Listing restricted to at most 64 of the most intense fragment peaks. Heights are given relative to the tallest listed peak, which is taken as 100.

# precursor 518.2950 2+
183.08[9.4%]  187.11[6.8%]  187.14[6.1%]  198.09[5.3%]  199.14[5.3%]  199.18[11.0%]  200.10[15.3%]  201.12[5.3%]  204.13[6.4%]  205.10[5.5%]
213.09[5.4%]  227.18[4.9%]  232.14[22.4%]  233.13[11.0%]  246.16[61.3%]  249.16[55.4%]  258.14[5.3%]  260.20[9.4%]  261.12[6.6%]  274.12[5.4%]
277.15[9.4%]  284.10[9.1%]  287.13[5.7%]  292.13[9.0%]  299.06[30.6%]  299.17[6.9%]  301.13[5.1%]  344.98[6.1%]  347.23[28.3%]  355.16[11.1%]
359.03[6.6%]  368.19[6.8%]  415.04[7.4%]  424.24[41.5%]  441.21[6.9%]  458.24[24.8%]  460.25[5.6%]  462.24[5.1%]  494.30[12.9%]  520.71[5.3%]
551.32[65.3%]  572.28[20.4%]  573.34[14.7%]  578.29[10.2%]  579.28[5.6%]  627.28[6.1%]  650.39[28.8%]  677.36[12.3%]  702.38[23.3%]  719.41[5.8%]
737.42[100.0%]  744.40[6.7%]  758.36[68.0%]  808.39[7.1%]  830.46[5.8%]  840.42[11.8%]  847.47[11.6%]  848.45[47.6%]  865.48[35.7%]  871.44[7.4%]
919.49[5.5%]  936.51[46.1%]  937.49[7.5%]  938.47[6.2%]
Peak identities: 260.20 -> y2, 347.23 -> y3, 494.30 -> y4, 551.32 -> y5, 650.39 -> y6, 737.42 -> y7, 865.48 -> y8, 936.51 -> y9, 299.17 -> b3, 719.41 -> y7-H2O, 847.47 -> y8-H2O, 848.45 -> y8-NH3, 424.24 -> y8-H2O^2, 919.49 -> y9-NH3, 460.25 -> y9-NH3^2, 368.19 -> b4-H2O, 187.11 -> internal SV, 200.10 -> internal AQ, 201.12 -> internal SL, 205.10 -> internal GF, 274.12 -> internal GFS-H2O, 287.13 -> internal AQS, 292.13 -> internal GFS
Sequences that fit:
- VAQSVGFSLK	99%
Elemental formula: C47H78N12O14 | Calculated monoisotopic mass: 1034.5760 Da | Share of listed intensity explained: 48% | Bond coverage: 8 of 9 | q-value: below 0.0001 | From protein: DNA repair protein RecN (recN, Q8KC12) | Taxon: Chlorobaculum tepidum | Stretches of unproven order: L9-K10
Probable second peptide in the scan: YIWNPDAR, 2+, precursor 517.76. Ions: 246.16 -> y2, 277.15 -> b2, 458.24 -> y4, 572.28 -> y5, 758.36 -> y6, 871.44 -> y7

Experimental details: The sample comes from Chlorobaculum tepidum TLS. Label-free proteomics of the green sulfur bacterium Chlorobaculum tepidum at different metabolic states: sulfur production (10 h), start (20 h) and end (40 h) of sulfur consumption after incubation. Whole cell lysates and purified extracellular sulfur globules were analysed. Conditions of this sample: material: whole cell lysate; time: 20 hours post incubation. Enzyme: trypsin. The experiment used HCD for fragmentation.